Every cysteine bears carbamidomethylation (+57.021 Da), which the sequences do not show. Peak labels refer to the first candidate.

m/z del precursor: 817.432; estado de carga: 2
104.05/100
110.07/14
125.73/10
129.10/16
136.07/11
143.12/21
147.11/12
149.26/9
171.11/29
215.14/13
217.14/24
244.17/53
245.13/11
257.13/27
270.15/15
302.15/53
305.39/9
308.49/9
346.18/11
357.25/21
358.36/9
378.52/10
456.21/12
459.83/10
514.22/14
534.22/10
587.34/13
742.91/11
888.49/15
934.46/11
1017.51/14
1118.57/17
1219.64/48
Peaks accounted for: y1 +K = 147.11 | y2 +P = 244.17 | y3 +L = 357.25 | y5 +TE = 587.34 | y8 +AMV = 888.49 | y10 +TE = 1118.57 | y11 +T = 1219.64 | b2 +GL = 171.11 | b3 +M = 302.15 | y1-18 = 129.10 | a2 = 143.12 | internal IT = 215.14 | internal LM-28 = 217.14 | internal LM = 245.13 | M immonium = 104.05
Rank 1: GLMITTEAMVTELPK
Confidence: 0.99
Mods: none
Molecular formula: C71H124N16O23S2
Calculated monoisotopic mass: 1632.8467 Da
Bond coverage: 9 of 14
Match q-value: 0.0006
Species: Vibrio anguillarum
Residues the ladder does not order: G1-L2, T6-E7, A8-V10, T11-E12

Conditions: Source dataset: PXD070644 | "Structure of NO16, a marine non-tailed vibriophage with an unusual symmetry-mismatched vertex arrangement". The study's record names Vibrio anguillarum and Elsinorevirus NO16. Sample details: material: SDS-PAGE gel band (60 kDa) of purified phage preparation; extract: in-gel trypsin digestion. Enzyme used for proteolysis: trypsin. Tandem mass spectra were obtained on Orbitrap Exploris 240 by means of HCD fragmentation.